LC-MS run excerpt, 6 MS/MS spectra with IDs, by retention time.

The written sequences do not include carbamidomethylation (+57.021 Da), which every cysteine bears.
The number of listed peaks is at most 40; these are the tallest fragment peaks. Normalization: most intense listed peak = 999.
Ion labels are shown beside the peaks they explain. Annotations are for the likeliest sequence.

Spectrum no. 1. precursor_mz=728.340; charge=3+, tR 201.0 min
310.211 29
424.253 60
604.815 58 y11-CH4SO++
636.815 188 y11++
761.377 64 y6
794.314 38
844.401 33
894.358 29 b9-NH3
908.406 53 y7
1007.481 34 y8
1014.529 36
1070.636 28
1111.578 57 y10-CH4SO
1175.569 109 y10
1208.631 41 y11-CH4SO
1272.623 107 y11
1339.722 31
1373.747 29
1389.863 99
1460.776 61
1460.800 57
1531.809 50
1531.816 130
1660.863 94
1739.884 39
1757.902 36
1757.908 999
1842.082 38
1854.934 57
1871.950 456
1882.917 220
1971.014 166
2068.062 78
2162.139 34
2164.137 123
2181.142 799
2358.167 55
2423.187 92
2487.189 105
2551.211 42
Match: (pyro)-QQGGQNSEVPPAVM(ox)TELNER - good, 90%
Calculated monoisotopic mass: 2181.9961 Da; Bond coverage: 5 of 19; Protein match: Ribonuclease (LOC112289602, A9TJW2)

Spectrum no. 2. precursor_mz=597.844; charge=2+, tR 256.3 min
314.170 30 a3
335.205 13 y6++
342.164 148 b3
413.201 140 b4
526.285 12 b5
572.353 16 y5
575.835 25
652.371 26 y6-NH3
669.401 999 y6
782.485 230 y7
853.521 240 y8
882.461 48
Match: (ac)-ADLAIPAVVQR - good, 90%
Calculated monoisotopic mass: 1193.6768 Da; Bond coverage: 4 of 10; Protein match: Nuclear nucleic acid-binding protein C1D (LOC112294702, A9RV03)

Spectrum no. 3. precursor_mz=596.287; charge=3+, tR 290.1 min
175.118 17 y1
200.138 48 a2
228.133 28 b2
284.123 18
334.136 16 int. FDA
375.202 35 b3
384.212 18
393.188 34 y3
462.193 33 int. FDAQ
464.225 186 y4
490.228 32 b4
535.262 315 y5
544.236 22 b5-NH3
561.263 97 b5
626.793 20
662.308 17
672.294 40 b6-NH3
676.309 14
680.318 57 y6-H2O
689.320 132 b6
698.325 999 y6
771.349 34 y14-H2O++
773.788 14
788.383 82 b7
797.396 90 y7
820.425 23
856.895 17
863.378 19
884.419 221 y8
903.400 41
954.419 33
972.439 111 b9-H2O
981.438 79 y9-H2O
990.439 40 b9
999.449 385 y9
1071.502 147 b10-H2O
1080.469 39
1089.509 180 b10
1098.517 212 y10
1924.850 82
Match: NLFDAQVDSVYAAMSR - firm, 99%
Calculated monoisotopic mass: 1785.8356 Da; Bond coverage: 13 of 15; Protein match: Glucan endo-1,3-beta-D-glucosidase (LOC112294224, A9RSU6)

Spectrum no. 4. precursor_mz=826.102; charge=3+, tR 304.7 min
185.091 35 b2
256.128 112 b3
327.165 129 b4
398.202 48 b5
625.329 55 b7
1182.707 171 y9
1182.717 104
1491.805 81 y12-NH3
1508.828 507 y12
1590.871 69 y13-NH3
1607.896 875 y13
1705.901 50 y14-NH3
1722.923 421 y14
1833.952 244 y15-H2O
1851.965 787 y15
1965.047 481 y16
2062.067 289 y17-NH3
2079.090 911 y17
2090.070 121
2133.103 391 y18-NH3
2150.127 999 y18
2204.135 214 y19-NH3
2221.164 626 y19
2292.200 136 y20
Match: (ac)-AAAAANLEDVPNDVLFHELLRR - good, 90%
Calculated monoisotopic mass: 2475.2870 Da; Bond coverage: 10 of 21; Protein match: adenylate kinase (LOC112288193, A9SB18)

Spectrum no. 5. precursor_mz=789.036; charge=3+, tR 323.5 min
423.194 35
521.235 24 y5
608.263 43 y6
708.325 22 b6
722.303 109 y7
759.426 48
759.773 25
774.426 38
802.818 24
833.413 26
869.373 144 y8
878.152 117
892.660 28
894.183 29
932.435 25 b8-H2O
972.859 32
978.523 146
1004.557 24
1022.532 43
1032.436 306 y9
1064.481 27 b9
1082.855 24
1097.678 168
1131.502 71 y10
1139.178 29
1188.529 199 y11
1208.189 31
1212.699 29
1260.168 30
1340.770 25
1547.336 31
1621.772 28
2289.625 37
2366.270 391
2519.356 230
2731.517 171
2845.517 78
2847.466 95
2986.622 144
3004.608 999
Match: NLTDYTLENLGVYFNSGSSDR - good, 90%
Calculated monoisotopic mass: 2364.0870 Da; Bond coverage: 9 of 20

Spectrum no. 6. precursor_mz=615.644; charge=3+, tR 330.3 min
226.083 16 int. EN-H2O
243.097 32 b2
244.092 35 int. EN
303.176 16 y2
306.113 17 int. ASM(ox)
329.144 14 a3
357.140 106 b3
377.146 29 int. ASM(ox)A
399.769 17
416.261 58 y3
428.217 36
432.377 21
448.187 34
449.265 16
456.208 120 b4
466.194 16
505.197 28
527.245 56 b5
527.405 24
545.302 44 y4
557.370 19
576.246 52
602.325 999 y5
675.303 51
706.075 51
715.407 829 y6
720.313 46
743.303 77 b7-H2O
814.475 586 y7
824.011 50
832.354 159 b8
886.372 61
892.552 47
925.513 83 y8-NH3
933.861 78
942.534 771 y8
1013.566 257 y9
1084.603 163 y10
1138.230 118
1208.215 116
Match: (ac)-AENVASM(ox)AAQVLGEIQR - firm, 99%
Calculated monoisotopic mass: 1843.9098 Da; Bond coverage: 13 of 16; Protein match: SIS domain-containing protein (LOC112283502, A0A2K1KGY7)

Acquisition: Organism of origin: Physcomitrium patens. Protease used: trypsin. Instrument: LTQ Orbitrap Velos.